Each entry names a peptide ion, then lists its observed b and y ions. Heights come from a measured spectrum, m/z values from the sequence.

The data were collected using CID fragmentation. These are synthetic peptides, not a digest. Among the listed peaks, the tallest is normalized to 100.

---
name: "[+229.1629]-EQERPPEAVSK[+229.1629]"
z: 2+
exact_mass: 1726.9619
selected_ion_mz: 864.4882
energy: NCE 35
mass: [359.213, 376.276, 463.308, 478.784, 487.271, 548.285, 556.835, 562.376, 583.804, 616.314, 621.356, 633.413, 676.854, 685.385, 762.456, 772.415, 956.561, 1095.563, 1112.662, 1166.600, 1241.705, 1265.669, 1352.701, 1369.764]
intensity: [10, 12, 25, 4, 9, 10, 28, 7, 3, 22, 3, 44, 23, 62, 4, 53, 100, 39, 15, 5, 3, 10, 7, 6]
ion: ["b1", "y1", "y2", "y7^2", "b2", "b7^2", "y8^2", "y3", "b8^2", "b3", "y9^2", "y4", "b10^2", "y10^2", "y5", "b4", "y7", "b7", "y8", "b8", "y9", "b9", "b10", "y10"]

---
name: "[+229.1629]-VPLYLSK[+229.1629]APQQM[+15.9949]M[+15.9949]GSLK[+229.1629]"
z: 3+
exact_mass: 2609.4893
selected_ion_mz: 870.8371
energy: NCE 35
mass: [329.239, 630.410, 640.831, 665.929, 842.514, 854.978, 1141.636, 1280.654, 1330.850]
intensity: [38, 25, 25, 50, 12, 12, 100, 25, 12]
ion: ["b1", "b7^2", "y9^2", "b8^2", "b11^2", "y11^2", "y16^2", "y9", "b8"]

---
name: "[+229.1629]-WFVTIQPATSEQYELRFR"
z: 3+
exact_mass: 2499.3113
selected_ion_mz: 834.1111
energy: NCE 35
mass: [296.190, 322.187, 416.250, 442.243, 478.288, 506.272, 563.318, 570.793, 591.373, 614.309, 662.386, 664.833, 700.352, 720.415, 748.878, 763.434, 812.908, 869.450, 876.518, 883.478, 919.973, 969.508, 1004.577, 1011.537, 1043.042, 1090.073, 1101.629, 1140.580, 1163.607, 1172.667, 1227.612, 1328.659, 1489.789, 1496.749, 1909.953]
intensity: [9, 3, 15, 2, 3, 15, 14, 4, 7, 5, 13, 6, 5, 7, 27, 27, 58, 12, 12, 2, 19, 27, 28, 2, 65, 9, 2, 4, 20, 100, 2, 3, 4, 3, 2]
ion: ["y4^2", "y2", "b1", "y6^2", "y3", "y7^2", "b2", "y8^2", "y4", "y9^2", "b3", "y10^2", "y11^2", "y5", "y12^2", "b4", "y13^2", "y14^2", "b5", "y6", "y15^2", "y16^2", "b6", "y7", "y17^2", "b16^2", "b7", "y8", "b17^2", "b8", "y9", "y10", "b11", "y12", "b14"]

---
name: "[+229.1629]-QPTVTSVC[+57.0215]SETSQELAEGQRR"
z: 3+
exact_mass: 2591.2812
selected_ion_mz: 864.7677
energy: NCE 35
mass: [258.654, 331.220, 358.229, 415.236, 459.279, 516.300, 556.329, 637.826, 655.398, 702.347, 745.863, 756.445, 825.879, 829.464, 843.477, 918.929, 942.546, 969.453, 1018.987, 1069.511, 1102.576, 1118.037, 1173.597, 1189.608, 1209.592, 1318.651, 1419.699]
intensity: [2, 1, 13, 3, 2, 4, 2, 5, 5, 1, 3, 4, 5, 4, 10, 3, 6, 5, 1, 3, 3, 100, 5, 1, 7, 3, 1]
ion: ["y4^2", "y2", "b1", "y7^2", "y3", "y4", "b3", "y11^2", "b4", "y12^2", "y13^2", "b5", "y14^2", "y7", "b6", "y16^2", "b7", "y17^2", "y18^2", "y19^2", "b8", "y20^2", "y10", "b9", "b20^2", "b10", "b11"]

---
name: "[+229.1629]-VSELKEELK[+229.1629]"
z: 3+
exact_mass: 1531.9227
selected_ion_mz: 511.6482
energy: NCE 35
mass: [245.184, 309.705, 329.239, 374.226, 376.276, 393.750, 416.271, 438.274, 458.271, 489.360, 494.816, 522.792, 545.313, 559.337, 579.334, 602.853, 618.402, 658.397, 747.445, 786.492, 875.540, 915.535]
intensity: [5, 3, 6, 3, 100, 14, 7, 22, 56, 89, 75, 21, 55, 4, 32, 8, 57, 83, 53, 27, 1, 1]
ion: ["y2^2", "y3^2", "b1", "y4^2", "y1", "b5^2", "b2", "y5^2", "b6^2", "y2", "y6^2", "b7^2", "b3", "y7^2", "b8^2", "y8^2", "y3", "b4", "y4", "b5", "y5", "b6"]

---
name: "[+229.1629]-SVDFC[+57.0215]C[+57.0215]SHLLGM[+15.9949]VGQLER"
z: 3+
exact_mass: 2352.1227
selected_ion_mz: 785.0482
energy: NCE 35
mass: [531.298, 602.326, 611.763, 668.305, 678.366, 701.394, 724.847, 753.358, 758.374, 826.875, 838.397, 848.429, 876.409, 904.920, 905.451, 911.923, 968.949, 998.427, 1018.535, 1025.492, 1085.459, 1090.013, 1131.619]
intensity: [25, 46, 100, 89, 11, 11, 36, 50, 18, 11, 7, 7, 11, 4, 50, 29, 14, 11, 43, 7, 21, 11, 14]
ion: ["b3", "y5", "b8^2", "b9^2", "b4", "y6", "b10^2", "b11^2", "y13^2", "b12^2", "b5", "y7", "b13^2", "b14^2", "y8", "y15^2", "b15^2", "b6", "y9", "b16^2", "b7", "b17^2", "y10"]

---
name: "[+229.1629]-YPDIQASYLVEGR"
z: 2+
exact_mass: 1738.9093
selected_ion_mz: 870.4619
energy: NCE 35
mass: [361.183, 393.234, 460.251, 490.286, 573.336, 605.313, 674.349, 718.397, 736.399, 823.431, 846.456, 894.468, 917.493, 1004.525, 1022.527, 1135.611, 1167.588, 1250.638, 1280.672, 1347.690, 1379.741, 1508.783, 1565.805]
intensity: [1, 40, 1, 1, 3, 67, 3, 11, 6, 9, 11, 10, 3, 5, 13, 76, 5, 3, 8, 100, 6, 9, 4]
ion: ["y3", "b1", "y4", "b2", "y5", "b3", "y12^2", "b4", "y6", "y7", "b5", "y8", "b6", "b7", "y9", "y10", "b8", "y11", "b9", "y12", "b10", "b11", "b12"]

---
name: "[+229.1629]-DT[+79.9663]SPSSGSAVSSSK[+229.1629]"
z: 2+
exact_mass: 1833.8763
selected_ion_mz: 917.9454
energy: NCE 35
mass: [345.197, 376.276, 447.758, 463.308, 526.211, 550.340, 611.827, 613.243, 637.372, 710.296, 736.440, 807.477, 884.360, 894.509, 941.381, 951.531, 1038.563, 1099.451, 1125.595, 1198.519, 1222.648, 1309.680, 1490.694]
intensity: [22, 7, 1, 7, 24, 8, 3, 10, 27, 5, 9, 9, 2, 9, 1, 12, 8, 2, 10, 10, 61, 100, 7]
ion: ["b1", "y1", "y7^2", "y2", "b2", "y3", "y11^2", "b3", "y4", "b4", "y5", "y6", "b6", "y7", "b7", "y8", "y9", "b9", "y10", "b10", "y11", "y12", "y13"]

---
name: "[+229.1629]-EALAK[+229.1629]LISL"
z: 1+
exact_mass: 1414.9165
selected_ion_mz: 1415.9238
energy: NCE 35
mass: [430.250, 543.334, 614.371, 802.560, 873.597, 971.629, 986.681, 1057.718, 1084.713, 1197.797, 1284.829]
intensity: [1, 4, 5, 7, 8, 52, 4, 11, 80, 100, 35]
ion: ["b2", "b3", "b4", "y5", "y6", "b5", "y7", "y8", "b6", "b7", "b8"]

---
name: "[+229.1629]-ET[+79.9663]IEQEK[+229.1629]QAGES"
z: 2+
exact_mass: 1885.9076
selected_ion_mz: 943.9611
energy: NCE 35
mass: [359.213, 424.737, 491.210, 540.227, 653.311, 698.860, 762.889, 782.353, 798.408, 826.918, 848.468, 891.440, 910.412, 977.510, 1039.455, 1105.569, 1234.611, 1347.695, 1396.713, 1528.709]
intensity: [12, 1, 1, 12, 6, 11, 36, 22, 40, 12, 30, 100, 10, 13, 13, 26, 48, 68, 3, 3]
ion: ["b1", "y6^2", "y5", "b2", "b3", "b7^2", "b8^2", "b4", "b9^2", "b10^2", "y6", "b11^2", "b5", "y7", "b6", "y8", "y9", "y10", "b7", "y11"]